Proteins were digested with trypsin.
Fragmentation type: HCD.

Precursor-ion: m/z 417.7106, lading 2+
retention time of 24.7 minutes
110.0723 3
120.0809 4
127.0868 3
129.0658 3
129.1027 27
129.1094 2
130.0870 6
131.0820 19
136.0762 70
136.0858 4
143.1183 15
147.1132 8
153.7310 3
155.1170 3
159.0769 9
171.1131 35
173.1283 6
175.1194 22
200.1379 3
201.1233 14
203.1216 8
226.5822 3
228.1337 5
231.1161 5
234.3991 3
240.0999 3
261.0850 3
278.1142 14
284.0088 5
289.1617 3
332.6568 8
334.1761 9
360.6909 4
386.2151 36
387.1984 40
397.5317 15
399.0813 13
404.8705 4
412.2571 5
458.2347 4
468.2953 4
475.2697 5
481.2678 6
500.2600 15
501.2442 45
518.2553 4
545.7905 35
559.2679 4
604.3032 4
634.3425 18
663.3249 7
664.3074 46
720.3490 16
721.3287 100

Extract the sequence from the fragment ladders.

Given a precursor m/z of 417.7106 and a charge of 2+, the neutral mass equals 833.407 Da.

y series | from C-terminus | start H2O + H+ (19.018):
y1 175.1194: +156.1016 = R
y2 289.1617: +114.0423 = N
y3 386.2151: +97.0534 = P
y4 501.2442: +115.0291 = maybe D
y5 664.3074: +163.0632 = Y
y6 721.3287: +57.0213 = G
MH+ minus the last y ion: 113.09 = L/I

b ions: N-terminus first, starting mass one proton (1.007):
b2 171.1131: +170.1058 = possibly A + V, or G + L/I
b3 334.1761: +163.0630 = Y

That gives LGY[115.0291]PNR; these steps do not settle the rest. Read L as L or I.

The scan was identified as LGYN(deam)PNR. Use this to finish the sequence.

- N(deam): calculated 115.027, observed 115.0291
The peptide's calculated mass is 833.403 Da.

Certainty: fairly confident
Alternative assignments: LGYNPN(deam)R: doubtful
Annotated peaks, assuming the first: imm. Y (136.08) | a2 (143.12) | b2 (171.11) | y1 (175.12) | y2 (289.16) | y5^2 (332.66) | b3 (334.18) | y3 (386.22) | y4 (501.24) | y5 (664.31) | y6 (721.33)